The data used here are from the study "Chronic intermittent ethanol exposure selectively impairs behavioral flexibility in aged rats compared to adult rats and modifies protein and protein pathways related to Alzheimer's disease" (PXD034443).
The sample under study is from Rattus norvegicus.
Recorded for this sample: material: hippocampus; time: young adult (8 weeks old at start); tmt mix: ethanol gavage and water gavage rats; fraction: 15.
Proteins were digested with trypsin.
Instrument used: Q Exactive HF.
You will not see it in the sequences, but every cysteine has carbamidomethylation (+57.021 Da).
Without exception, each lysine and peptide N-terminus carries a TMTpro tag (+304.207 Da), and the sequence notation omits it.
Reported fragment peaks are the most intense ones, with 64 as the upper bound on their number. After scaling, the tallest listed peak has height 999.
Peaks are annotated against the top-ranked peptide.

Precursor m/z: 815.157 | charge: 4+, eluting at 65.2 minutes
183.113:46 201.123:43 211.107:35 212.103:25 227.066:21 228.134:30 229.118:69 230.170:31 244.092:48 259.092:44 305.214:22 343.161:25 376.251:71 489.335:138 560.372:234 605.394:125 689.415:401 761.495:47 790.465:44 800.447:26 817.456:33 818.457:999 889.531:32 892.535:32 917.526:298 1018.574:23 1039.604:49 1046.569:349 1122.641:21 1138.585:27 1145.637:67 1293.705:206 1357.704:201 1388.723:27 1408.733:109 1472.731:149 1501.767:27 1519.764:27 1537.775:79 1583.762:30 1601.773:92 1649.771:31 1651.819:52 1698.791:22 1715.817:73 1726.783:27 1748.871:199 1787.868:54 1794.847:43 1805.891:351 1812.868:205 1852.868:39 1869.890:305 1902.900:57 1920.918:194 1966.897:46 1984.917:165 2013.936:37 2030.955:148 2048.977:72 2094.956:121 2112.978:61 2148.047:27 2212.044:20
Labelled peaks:
ion	m/z
y3 +PGK	605.394
y4 +R	761.495
y5 +M	892.535
y6 +F	1039.604
y9 +GNM[+15.9949]	1357.704
y10 +D	1472.731
y11 +E	1601.773
y12 +N	1715.817
y13 +P	1812.868
y14 +G	1869.890
y15 +D	1984.917
y16 +Q	2112.978
y17 +V	2212.044
b1 +A	376.251
b2 +L	489.335
b3 +A	560.372
b4 +E	689.415
b5 +E	818.457
b6 +V	917.526
b7 +E	1046.569
b8 +V	1145.637
b10 +QD	1388.723
y7-CH4SO	1122.641
y9-CH4SO	1293.705
y10-CH4SO	1408.733
y11-CH4SO	1537.775
y11-H2O	1583.762
y12-CH4SO	1651.819
y12-NH3	1698.791
y13-CH4SO	1748.871
y13-H2O	1794.847
y14-CH4SO	1805.891
y14-NH3	1852.868
y15-CH4SO	1920.918
y15-H2O	1966.897
y16-CH4SO	2048.977
y16-H2O	2094.956
y17-CH4SO	2148.047
b5-H2O	800.447
a5	790.465
a6	889.531
a7	1018.574
internal EV-CO	201.123
internal EV-H2O	211.107
internal PN	212.103
internal VQ	228.134
internal EV	229.118
internal QD	244.092
internal EE	259.092
internal VQD	343.161
cleaved tag	305.214
Sequence: ALAEEVEVQDGPNEDGNM[+15.9949]FMRPGK (prob. 99%)
Modified residues: oxidation on M18
Formula: C126[13C]14H223N33[15N]4O47S2
Calculated monoisotopic mass: 3256.5990 Da
Protein: Cytochrome c-1 (Cyc1, D3ZFQ8)
Measured neutral mass: 3256.599 Da
Residues the ladder does not order: G16-M18, P22-K24